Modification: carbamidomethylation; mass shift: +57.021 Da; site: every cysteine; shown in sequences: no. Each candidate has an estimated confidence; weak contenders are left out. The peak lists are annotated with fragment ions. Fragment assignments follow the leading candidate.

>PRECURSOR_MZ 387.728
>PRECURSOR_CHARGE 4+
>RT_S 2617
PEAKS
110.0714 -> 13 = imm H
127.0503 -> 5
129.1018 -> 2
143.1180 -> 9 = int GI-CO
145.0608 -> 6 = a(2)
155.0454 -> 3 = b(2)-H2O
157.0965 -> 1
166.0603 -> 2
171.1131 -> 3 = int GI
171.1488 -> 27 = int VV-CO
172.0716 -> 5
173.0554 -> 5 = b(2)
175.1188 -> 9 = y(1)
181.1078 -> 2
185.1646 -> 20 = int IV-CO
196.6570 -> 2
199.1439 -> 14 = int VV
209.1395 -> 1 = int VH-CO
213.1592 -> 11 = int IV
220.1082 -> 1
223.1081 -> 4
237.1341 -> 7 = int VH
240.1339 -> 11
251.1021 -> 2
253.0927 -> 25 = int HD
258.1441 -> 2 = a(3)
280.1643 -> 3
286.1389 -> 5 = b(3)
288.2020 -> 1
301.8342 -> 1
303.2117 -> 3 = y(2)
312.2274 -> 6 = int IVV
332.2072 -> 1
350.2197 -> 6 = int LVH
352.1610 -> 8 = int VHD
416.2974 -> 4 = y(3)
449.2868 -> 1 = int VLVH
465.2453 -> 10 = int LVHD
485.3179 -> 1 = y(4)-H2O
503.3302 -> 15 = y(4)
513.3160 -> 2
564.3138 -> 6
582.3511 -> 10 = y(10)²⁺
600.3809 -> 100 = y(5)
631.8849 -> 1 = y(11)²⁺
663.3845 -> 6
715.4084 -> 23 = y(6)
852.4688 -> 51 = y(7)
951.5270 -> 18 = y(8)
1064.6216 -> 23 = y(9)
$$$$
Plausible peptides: {"DGIVVLVHDPSLKR": "very strong"}
PTMs: none; Molecular formula: C69H118N20O20; Matched intensity: 89%; Cleavages seen: 12 of 13; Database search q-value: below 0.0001; Residues the ladder does not order: D1-G2

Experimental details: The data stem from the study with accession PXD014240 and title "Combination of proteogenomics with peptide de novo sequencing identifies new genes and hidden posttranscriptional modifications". Sample from Sordaria macrospora. Proteolysis was carried out with trypsin.